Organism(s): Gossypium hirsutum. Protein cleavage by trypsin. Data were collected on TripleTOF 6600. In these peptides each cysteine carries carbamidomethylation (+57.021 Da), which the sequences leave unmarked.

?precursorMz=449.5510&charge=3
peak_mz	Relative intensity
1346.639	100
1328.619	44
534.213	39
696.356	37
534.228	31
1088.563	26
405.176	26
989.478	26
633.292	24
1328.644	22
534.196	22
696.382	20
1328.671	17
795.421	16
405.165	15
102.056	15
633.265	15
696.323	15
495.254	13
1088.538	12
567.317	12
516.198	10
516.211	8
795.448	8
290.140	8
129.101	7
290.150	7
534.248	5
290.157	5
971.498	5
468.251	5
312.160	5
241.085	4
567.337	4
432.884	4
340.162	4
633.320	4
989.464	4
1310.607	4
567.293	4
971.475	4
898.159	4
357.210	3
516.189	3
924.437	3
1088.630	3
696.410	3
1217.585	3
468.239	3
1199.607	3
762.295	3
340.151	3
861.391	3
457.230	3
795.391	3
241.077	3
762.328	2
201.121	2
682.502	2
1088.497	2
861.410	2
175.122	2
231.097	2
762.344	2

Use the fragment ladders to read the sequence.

Neutral mass 1345.631 Da (precursor m/z 449.5510, 3+).

y ions: C-terminus first, starting mass water plus a proton (19.018):
y1 175.122: +156.104 = R
y2 290.150: +115.028 = D
y3 405.176: +115.026 = D
y4 534.213: +129.037 = E
y5 633.292: +99.079 = V
y6 762.328: +129.036 = E
y7 861.391: +99.063 = V
y8 989.478: +128.087 = K
y9 1088.563: +99.085 = V
Delta (MH+ - last y): 258.08 = a gap consistent with E + E

What the steps support is (258.08 Da)VKVEVEDDR; they leave the rest open.

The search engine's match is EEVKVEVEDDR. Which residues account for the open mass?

The gap of 258.08 is EE, calculated 258.085.
Peptide mass: 1345.636 Da (calculated).

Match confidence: near certain
Ion assignments: y4 534.213; b6-H2O 696.356; y9 1088.563; y3 405.176; y8 989.478; y5 633.292; b7-H2O 795.421; a1 102.056; y8++ 495.254; b5-H2O 567.317; y4-H2O 516.211; y2 290.150; b4-H2O 468.251; b2-H2O 241.085; y8-H2O 971.475; y10 1217.585; y10-H2O 1199.607; b3-H2O 340.151; y7 861.391; int VEVE 457.230; y6 762.328; y1 175.122; a2 231.097